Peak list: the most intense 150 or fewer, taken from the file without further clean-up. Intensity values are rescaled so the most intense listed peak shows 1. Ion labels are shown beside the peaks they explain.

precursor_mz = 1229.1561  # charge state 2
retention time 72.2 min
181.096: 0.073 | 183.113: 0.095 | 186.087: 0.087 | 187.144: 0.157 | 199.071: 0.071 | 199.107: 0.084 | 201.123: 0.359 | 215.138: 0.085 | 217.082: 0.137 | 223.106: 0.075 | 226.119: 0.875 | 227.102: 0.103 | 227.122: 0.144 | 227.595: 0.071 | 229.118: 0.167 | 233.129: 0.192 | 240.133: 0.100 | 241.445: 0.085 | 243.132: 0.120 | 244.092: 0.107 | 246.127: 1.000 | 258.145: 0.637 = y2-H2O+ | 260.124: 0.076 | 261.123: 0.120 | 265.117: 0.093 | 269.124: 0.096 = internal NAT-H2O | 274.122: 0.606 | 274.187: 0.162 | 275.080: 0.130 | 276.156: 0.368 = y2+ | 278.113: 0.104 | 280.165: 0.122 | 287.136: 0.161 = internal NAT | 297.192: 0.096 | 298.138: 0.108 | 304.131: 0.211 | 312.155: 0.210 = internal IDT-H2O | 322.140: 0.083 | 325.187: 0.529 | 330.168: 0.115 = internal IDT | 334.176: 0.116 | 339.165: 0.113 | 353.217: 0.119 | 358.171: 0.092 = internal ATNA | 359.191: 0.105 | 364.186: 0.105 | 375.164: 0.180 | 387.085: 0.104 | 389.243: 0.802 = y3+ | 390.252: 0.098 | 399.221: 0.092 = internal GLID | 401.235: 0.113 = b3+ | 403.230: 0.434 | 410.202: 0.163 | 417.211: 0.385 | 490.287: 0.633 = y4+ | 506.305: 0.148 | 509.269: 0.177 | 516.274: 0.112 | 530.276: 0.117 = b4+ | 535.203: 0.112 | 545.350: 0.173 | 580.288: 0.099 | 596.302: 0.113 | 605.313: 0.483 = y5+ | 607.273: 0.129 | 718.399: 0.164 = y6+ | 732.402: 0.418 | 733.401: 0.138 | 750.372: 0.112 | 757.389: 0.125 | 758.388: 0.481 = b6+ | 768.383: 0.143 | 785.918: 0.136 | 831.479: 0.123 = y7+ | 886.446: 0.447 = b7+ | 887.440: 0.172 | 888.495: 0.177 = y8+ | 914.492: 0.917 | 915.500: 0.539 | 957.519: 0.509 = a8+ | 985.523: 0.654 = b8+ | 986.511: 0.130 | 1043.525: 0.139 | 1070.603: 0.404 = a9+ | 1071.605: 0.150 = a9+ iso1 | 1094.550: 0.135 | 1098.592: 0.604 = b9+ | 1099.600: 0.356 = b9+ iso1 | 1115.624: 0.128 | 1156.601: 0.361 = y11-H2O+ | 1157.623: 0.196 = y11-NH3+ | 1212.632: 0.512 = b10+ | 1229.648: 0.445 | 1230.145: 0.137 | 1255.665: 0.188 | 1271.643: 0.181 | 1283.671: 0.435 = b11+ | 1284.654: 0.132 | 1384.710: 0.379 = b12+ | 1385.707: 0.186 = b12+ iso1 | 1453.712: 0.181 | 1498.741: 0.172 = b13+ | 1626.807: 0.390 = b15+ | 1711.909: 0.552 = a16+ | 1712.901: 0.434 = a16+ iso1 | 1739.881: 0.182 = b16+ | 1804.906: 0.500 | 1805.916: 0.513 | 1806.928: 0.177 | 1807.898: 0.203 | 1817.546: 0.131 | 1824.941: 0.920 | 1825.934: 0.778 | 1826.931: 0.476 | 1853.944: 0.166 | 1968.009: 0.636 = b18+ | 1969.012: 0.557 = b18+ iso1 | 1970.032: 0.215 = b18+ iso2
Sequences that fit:
1. LMREVEQVLNATNAGLIDTLEK [99%]
Modified residues: none; Elemental formula: C105H181N29O36S; Theoretical neutral mass: 2456.2945 Da; Error: +1.3 ppm; Intensity explained: 42%; Backbone bonds with an ion: 17 of 21; Protein match: Uncharacterized protein (LMXM_14_1220, E9APW9); Location: 775-796; Organism: Leishmania mexicana; Order taken from the database: L1-R3, V5-E6, E21-K22

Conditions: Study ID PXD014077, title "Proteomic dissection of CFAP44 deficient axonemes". Taxonomy: Leishmania mexicana MHOM/GT/2001/U1103. The sample: strain: MHOM/GT/2001/U1103 Cas9 T7; material: flagellar skeletons (axonemes) of promastigotes; genotype: parental (Cas9 T7); extract: detergent- and salt-insoluble flagellar skeleton fraction. The protease here was trypsin. Instrument: Q Exactive; fragmentation: HCD.